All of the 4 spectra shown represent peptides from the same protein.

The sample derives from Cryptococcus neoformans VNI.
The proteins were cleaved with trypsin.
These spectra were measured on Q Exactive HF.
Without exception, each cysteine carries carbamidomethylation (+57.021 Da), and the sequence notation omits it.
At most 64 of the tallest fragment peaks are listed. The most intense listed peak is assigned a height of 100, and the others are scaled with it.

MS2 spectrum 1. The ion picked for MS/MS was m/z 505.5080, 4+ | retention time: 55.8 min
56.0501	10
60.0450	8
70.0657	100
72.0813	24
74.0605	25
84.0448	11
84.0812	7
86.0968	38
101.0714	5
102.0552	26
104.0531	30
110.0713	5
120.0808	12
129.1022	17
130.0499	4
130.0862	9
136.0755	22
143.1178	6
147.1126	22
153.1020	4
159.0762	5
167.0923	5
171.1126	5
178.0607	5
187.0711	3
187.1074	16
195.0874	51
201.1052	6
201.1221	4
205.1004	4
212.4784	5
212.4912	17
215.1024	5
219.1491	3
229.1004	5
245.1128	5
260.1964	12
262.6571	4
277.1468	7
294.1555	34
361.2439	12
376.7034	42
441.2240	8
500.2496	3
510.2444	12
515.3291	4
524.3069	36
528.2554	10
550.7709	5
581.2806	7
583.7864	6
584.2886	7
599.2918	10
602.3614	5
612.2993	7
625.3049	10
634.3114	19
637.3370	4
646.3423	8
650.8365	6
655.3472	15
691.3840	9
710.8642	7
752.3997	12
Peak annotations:
* 60.0450 = immonium S
* 70.0657 = immonium P
* 72.0813 = immonium V
* 74.0605 = y1²⁺
* 84.0448 = immonium E-H2O
* 84.0812 = immonium K-NH3
* 86.0968 = immonium L/I
* 101.0714 = immonium Q
* 102.0552 = immonium E
* 104.0531 = immonium M
* 110.0713 = immonium H
* 120.0808 = immonium F
* 129.1022 = y1-H2O
* 130.0862 = y1-NH3
* 136.0755 = immonium Y
* 147.1126 = y1
* 159.0762 = int SA
* 167.0923 = a2
* 195.0874 = b2
* 201.1052 = int PM-CO
* 229.1004 = int PM
* 260.1964 = y2
* 262.6571 = y4²⁺
* 294.1555 = b3
* 361.2439 = y3
* 376.7034 = y6²⁺
* 441.2240 = b4
* 510.2444 = b5-H2O
* 524.3069 = y4
* 528.2554 = b5
* 581.2806 = b6-H2O
* 583.7864 = b11²⁺
* 584.2886 = b11²⁺ 13C
* 599.2918 = b6
* 625.3049 = b12-H2O²⁺
* 634.3114 = b12²⁺
* 637.3370 = y5-H2O
* 646.3423 = y11²⁺
* 655.3472 = y5
* 710.8642 = y12²⁺
* 752.3997 = y6
Peptide call: GHVFSAEQRPGTPMYTLK
Confidence in the match: high
Alternatives: none

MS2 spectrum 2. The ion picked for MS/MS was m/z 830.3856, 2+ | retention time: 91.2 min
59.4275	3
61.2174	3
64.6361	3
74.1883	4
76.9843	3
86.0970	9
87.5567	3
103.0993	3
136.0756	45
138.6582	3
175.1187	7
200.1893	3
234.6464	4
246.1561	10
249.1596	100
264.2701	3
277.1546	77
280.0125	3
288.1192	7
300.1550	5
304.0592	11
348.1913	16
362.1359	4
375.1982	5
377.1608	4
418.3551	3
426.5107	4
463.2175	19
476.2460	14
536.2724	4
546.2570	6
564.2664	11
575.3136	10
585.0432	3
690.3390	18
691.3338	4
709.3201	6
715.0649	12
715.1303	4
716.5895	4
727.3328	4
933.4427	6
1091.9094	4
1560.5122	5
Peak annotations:
* 86.0970 = immonium L/I
* 136.0756 = immonium Y
* 175.1187 = y1
* 246.1561 = y2
* 249.1596 = a2
* 277.1546 = b2
* 288.1192 = int ADT
* 300.1550 = int LAD
* 348.1913 = b3
* 375.1982 = y3
* 463.2175 = b4
* 476.2460 = y4
* 536.2724 = a5
* 546.2570 = b5-H2O
* 564.2664 = b5
* 575.3136 = y5
* 690.3390 = y6
* 709.3201 = b6-H2O
* 727.3328 = b6
* 933.4427 = y8
Peptide call: YLADTYGWDVTEAR
Confidence in the match: high
Alternatives: none

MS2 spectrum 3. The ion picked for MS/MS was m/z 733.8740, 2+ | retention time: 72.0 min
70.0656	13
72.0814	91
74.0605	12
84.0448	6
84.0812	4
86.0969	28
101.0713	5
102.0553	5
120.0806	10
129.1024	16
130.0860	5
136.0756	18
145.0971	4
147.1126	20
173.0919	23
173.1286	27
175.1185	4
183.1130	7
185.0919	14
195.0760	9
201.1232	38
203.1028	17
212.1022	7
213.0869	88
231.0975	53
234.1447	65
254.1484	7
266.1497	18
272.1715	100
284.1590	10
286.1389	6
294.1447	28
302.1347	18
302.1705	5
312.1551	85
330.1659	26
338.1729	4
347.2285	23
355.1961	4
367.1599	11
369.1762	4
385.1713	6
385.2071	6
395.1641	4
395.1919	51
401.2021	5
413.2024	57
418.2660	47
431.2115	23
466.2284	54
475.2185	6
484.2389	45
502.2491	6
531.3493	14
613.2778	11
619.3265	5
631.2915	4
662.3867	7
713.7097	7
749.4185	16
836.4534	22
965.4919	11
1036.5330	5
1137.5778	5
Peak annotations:
* 72.0814 = immonium V
* 74.0605 = immonium T
* 84.0448 = immonium E-H2O
* 84.0812 = immonium K-NH3
* 86.0969 = immonium L/I
* 102.0553 = a1
* 129.1024 = y1-H2O
* 130.0860 = y1-NH3
* 145.0971 = int TA-CO
* 147.1126 = y1
* 173.0919 = int TA
* 173.1286 = int TV-CO
* 183.1130 = int TV-H2O
* 201.1232 = int TV
* 203.1028 = a2
* 213.0869 = b2-H2O
* 231.0975 = b2
* 234.1447 = y2
* 302.1347 = int TAE
* 302.1705 = a3
* 312.1551 = b3-H2O
* 330.1659 = b3
* 347.2285 = y3
* 401.2021 = int VTAE
* 413.2024 = b4-H2O
* 418.2660 = y4
* 431.2115 = b4
* 484.2389 = b5-H2O
* 502.2491 = b5
* 531.3493 = y5
* 613.2778 = b6-H2O
* 631.2915 = b6
* 662.3867 = y6
* 749.4185 = y7
* 836.4534 = y8
* 965.4919 = y9
* 1036.5330 = y10
* 1137.5778 = y11
Peptide call: ETVTAESSMIALSK
Confidence in the match: high
Alternatives: none

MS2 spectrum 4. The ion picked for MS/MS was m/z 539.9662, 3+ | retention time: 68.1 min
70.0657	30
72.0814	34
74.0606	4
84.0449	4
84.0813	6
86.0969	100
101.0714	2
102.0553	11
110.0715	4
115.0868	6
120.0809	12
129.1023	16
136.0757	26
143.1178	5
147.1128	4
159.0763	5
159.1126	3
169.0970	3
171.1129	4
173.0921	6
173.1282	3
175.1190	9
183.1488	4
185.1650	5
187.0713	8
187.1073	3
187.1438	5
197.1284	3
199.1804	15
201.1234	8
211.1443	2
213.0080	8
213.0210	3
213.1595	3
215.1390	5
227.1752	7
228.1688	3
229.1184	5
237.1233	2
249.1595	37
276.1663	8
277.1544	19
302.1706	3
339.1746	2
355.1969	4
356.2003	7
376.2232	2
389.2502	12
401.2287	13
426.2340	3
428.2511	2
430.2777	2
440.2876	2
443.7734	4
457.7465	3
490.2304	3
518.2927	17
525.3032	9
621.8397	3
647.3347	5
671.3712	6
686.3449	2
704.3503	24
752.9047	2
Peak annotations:
* 70.0657 = immonium P
* 72.0814 = immonium V
* 74.0606 = immonium T
* 84.0449 = immonium E-H2O
* 84.0813 = immonium K-NH3
* 86.0969 = immonium L/I
* 102.0553 = immonium E
* 136.0757 = immonium Y
* 143.1178 = int LG-CO
* 159.0763 = int GE-CO
* 171.1129 = int LG
* 175.1190 = y1
* 183.1488 = int PL-CO
* 187.0713 = int GE
* 187.1438 = int LT-CO
* 197.1284 = int LT-H2O
* 211.1443 = int PL
* 215.1390 = int LT
* 228.1688 = int VK
* 249.1595 = a2
* 276.1663 = y2
* 277.1544 = b2
* 376.2232 = b3
* 389.2502 = y3
* 401.2287 = b7²⁺
* 426.2340 = int KAEP
* 428.2511 = int VKAE
* 457.7465 = y8²⁺
* 518.2927 = y4
* 621.8397 = y11²⁺
* 647.3347 = y5
* 671.3712 = y12²⁺
* 686.3449 = y6-H2O
* 704.3503 = y6
* 752.9047 = y13²⁺
Peptide call: LYVKAEPLGEELTR
Confidence in the match: high
Alternatives: none

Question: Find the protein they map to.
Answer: Elongation factor 2 (CNAG_06840, J9VJJ6).

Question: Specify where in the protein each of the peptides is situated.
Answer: ETVTAESSMIALSK (561-574), LYVKAEPLGEELTR (582-595), YLADTYGWDVTEAR (614-627), GHVFSAEQRPGTPMYTLK (748-765).

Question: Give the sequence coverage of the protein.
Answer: The coverage comes to 60 of 838 residues, or 7%.